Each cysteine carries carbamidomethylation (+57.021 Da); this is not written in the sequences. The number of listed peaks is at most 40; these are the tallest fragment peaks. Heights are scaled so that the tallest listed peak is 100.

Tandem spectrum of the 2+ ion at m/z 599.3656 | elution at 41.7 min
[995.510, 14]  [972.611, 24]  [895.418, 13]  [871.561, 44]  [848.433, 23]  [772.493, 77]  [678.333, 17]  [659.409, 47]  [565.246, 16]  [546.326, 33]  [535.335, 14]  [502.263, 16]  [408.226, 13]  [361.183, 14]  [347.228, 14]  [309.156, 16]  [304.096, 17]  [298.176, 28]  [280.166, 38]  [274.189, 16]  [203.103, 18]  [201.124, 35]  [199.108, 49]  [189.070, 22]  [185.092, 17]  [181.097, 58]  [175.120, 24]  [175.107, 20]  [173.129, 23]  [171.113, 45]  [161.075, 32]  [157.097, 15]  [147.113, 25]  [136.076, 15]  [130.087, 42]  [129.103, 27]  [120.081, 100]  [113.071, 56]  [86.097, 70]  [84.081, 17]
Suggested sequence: GAPTVILAQTVK, probability 0.99
Mass error: +3.1 ppm; Intensity explained: 44%; Cleavages seen: 8 of 11; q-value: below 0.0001; Protein: Pyruvate dehydrogenase E1 component (aceE, A0ABY6I4F2); Precursor neutral mass: 1196.717 Da; Order not shown by the fragments: G1-A2, A8-Q9, T10-V11
Fragment assignments: [(147.113, "y1"), (347.228, "y3"), (546.326, "y5"), (659.409, "y6"), (772.493, "y7"), (871.561, "y8"), (972.611, "y9"), (535.335, "y10(2+)"), (129.103, "y1-18"), (130.087, "y1-17"), (309.156, "b4-18"), (408.226, "b5-18"), (280.166, "int PTV-18"), (298.176, "int PTV"), (84.081, "Imm-K-17"), (86.097, "Imm-L/I")]
Another precursor seems to contribute: TTFGLIDDTSK, 2+, precursor 599.31. Ions: b2 203.103, y5 565.246, y6 678.333, y8 848.433, y9 995.510

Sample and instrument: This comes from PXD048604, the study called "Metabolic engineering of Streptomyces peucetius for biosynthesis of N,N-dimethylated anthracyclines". Sample from Streptomyces peucetius subsp. caesius. The enzyme used for digestion was trypsin. Mass spectrometer Q Exactive HF, fragmentation HCD.